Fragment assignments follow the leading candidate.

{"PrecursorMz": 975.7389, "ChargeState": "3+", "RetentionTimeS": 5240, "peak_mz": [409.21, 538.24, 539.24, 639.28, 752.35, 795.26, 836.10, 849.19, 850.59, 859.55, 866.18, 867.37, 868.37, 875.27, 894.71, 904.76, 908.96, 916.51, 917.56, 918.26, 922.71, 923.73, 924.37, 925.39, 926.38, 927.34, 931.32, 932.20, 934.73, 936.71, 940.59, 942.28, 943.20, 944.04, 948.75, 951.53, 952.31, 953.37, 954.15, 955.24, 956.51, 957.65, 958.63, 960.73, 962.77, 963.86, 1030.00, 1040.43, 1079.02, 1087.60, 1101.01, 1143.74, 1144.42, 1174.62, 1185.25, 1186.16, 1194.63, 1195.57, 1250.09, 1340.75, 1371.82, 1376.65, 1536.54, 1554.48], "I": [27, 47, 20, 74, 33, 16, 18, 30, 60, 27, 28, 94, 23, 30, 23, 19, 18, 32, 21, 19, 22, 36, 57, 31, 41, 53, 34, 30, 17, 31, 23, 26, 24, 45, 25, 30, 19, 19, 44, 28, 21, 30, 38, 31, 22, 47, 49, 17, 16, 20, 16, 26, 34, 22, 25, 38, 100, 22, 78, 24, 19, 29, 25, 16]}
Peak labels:
409.21 → y3+
538.24 → y4+
639.28 → y5+
752.35 → y6+
867.37 → y7+
1371.82 → y11+
1554.48 → b13+
859.55 → b14++
923.73 → b15++
1030.00 → b17++
1087.60 → b18++
1144.42 → b19++
1194.63 → b20++
1340.75 → b22++
944.04 → y16-H3PO4++
795.26 → b7-NH3+
1536.54 → b13-H2O+
1250.09 → b21-H2O++
539.24 → y4+ iso1
868.37 → y7+ iso1
Possible peptides:
* NPPPQDYES[Phospho]DDESYEVLDLTEYAR [60%]
* NPPPQDYESDDES[Phospho]YEVLDLTEYAR [20%]
* NPPPQDY[Phospho]ESDDESYEVLDLTEYAR [10%]
Protein: FUN14 domain-containing protein 1 (Fundc1, Q9DB70)
Taxon: Mus musculus
Precursor neutral mass: 2924.195 Da

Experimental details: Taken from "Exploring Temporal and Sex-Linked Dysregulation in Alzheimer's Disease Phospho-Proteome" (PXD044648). The analysed material came from Mus musculus. The sample: material: hippocampus; time: 9 months of age; extract: TiO2-enriched phosphopeptides. The peptides result from digestion with trypsin. Fragmentation: CID; instrument: LTQ Orbitrap Elite. Low-resolution MS/MS; allow 0.5 m/z on fragment masses.